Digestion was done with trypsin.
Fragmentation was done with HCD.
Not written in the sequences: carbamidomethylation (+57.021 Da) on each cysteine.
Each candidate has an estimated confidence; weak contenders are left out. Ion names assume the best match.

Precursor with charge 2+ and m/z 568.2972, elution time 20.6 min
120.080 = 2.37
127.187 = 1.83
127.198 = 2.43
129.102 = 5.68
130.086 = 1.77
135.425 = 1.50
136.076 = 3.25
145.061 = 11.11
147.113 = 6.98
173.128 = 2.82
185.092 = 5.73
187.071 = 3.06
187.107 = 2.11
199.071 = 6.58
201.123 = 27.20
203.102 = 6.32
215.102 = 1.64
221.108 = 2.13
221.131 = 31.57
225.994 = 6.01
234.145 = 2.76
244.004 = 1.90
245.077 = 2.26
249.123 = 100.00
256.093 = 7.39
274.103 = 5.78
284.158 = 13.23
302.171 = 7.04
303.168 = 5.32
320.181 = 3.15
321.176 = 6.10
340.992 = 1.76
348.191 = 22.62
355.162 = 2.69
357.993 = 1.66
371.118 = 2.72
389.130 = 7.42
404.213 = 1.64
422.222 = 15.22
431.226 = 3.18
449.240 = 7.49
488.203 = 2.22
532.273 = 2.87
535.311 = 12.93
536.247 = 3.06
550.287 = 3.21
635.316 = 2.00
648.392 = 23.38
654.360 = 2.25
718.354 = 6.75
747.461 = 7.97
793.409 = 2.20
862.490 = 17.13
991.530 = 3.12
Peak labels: y1-H2O 129.10 | y1-NH3 130.09 | b2 145.06 | y1 147.11 | y2 234.15 | b3-H2O 256.09 | b3 274.10 | int(ITS-H2O) 284.16 | int(ITS) 302.17 | y3-H2O 303.17 | y3 321.18 | b4-H2O 371.12 | b4 389.13 | y4-H2O 404.21 | y4 422.22 | b5 488.20 | y5 535.31 | y6 648.39 | y7 747.46 | y8 862.49 | y9 991.53
Peptide: SGEDVLITSSK [high]
Modifications: none | Elemental formula: C47H82N12O20 | Explained intensity: 38% | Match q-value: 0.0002 | Neutral mass: 1134.580 Da | Order not shown by the fragments: S1-G2